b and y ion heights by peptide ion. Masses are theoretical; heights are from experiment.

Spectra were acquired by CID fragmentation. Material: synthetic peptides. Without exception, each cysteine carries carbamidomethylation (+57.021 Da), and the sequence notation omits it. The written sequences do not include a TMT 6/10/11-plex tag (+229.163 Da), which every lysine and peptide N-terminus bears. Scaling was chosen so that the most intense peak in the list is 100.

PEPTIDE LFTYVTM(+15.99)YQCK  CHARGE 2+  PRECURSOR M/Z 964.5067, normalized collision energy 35
343.254 29 b1
376.276 19 y1
490.323 35 b2
536.306 38 y2
538.259 1 y6^2
591.370 45 b3
664.365 35 y3
719.849 2 y9^2
754.434 46 b4
793.383 1 y10^2
827.428 58 y4
853.502 100 b5
954.550 27 b6
974.464 14 y5
1075.511 62 y6
1101.585 16 b7
1174.580 36 y7
1264.649 17 b8
1337.643 32 y8
1392.707 18 b9
1438.691 37 y9
1552.738 12 b10
1585.759 31 y10

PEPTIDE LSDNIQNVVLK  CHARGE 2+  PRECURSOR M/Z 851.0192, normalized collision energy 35
343.254 16 b1
376.276 47 y1
430.286 9 b2
489.360 47 y2
545.313 100 b3
588.428 46 y3
659.356 36 b4
687.497 18 y4
772.440 37 b5
801.540 26 y5
900.499 25 b6
929.598 29 y6
1014.542 35 b7
1042.682 12 y7
1113.610 43 b8
1156.725 80 y8
1212.679 40 b9
1271.752 9 y9
1325.763 27 b10
1358.784 25 y10

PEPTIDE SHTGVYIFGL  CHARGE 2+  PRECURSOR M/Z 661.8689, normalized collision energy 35
336.192 11 y3
356.203 15 b5^2
437.735 76 b6^2
449.276 3 y4
454.261 4 b2
494.277 100 b7^2
555.309 3 b3
567.811 70 b8^2
596.322 75 b9^2
612.330 9 b4
711.399 22 b5
869.477 2 y8
874.462 18 b6
987.546 33 b7

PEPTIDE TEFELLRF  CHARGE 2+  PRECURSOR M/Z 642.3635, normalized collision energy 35
322.187 3 y2
331.218 10 b1
435.271 5 y3
460.260 31 b2
477.258 1 y7^2
548.355 52 y4
559.824 100 b7^2
607.329 24 b3
677.398 10 y5
736.371 90 b4
824.466 37 y6
849.456 74 b5
953.509 17 y7
962.540 36 b6

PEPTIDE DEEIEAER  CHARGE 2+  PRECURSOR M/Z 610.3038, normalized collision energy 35
175.119 12 y1
252.624 2 y4^2
304.162 3 y2
345.197 30 b1
375.199 69 y3
474.240 23 b2
504.241 7 y4
603.282 38 b3
617.325 27 y5
716.366 38 b4
746.368 22 y6
845.409 100 b5
875.411 31 y7
916.446 37 b6
1045.489 64 b7